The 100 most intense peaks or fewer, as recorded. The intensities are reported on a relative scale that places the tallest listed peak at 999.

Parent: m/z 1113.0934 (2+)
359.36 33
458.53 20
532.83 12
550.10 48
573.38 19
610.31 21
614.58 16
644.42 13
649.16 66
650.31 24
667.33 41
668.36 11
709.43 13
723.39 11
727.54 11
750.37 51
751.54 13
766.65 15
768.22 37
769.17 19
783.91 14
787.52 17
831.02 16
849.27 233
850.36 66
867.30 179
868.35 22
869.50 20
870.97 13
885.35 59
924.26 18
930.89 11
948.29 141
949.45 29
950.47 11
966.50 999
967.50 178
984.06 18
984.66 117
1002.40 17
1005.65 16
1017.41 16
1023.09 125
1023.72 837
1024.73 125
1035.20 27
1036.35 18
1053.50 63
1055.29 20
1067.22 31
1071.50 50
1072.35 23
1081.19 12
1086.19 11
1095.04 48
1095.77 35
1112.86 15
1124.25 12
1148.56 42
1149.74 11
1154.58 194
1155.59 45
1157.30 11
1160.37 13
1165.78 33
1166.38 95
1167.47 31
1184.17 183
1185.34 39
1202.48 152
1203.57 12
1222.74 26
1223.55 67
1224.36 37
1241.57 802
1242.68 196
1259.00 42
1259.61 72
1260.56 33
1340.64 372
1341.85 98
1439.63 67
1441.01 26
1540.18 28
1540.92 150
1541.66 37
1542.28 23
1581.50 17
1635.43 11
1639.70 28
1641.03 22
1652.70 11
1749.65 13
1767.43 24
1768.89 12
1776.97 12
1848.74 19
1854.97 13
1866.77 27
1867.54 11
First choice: EQLGGTVTVVSMGPPQADVALR (prob. 0.90)
Mods: none; Chemical formula: C95H161N27O32S; Intensity explained: 68%; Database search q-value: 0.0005; Protein: Electron transfer flavoprotein small subunit (acrB_2, A0A136WBL4); Residues: 50-71; Precursor neutral mass: 2224.172 Da
Assigned peaks: 359.36 y3, 966.50 y9, 1023.72 y10, 1154.58 y11, 1241.57 y12, 1340.64 y13, 1439.63 y14, 1540.92 y15, 1639.70 y16, 885.35 b9, 1071.50 b11, 1202.48 b12, 1259.61 b13, 1866.77 b19, 948.29 y9-H2O, 1223.55 y12-H2O, 667.33 b7-H2O, 768.22 b8-H2O, 867.30 b9-H2O, 1053.50 b11-H2O, 984.66 b10 or y20^2, 769.17 b8-H2O iso1, 1024.73 y10 iso1, 1072.35 b11 iso1, 1155.59 y11 iso1, 1203.57 b12 iso1, 1224.36 y12-H2O iso1, 1242.68 y12 iso1, 1260.56 b13 iso1

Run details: The study's record names Acetobacterium wieringae and Anaerotignum neopropionicum DSM 3847. Experimental condition: strain: Acetobacterium wieringae strain JM + Anaerotignum neopropionicum DSM 3847; material: cell pellet; treatment: carbon monoxide with 20 mM acetate; medium: basal medium with 1 mM formate, 0.1 g/L yeast extract, 20 mM acetate, CO/N2/CO2 (50:30:20) headspace; time: day 15; extract: SDS lysate, in-gel trypsin digest; fraction: gel slice 3. Proteolytic enzyme: trypsin. Spectra were acquired by CID fragmentation; the instrument was LTQ Orbitrap. Fragment masses are of low resolution, good to about 0.5 m/z.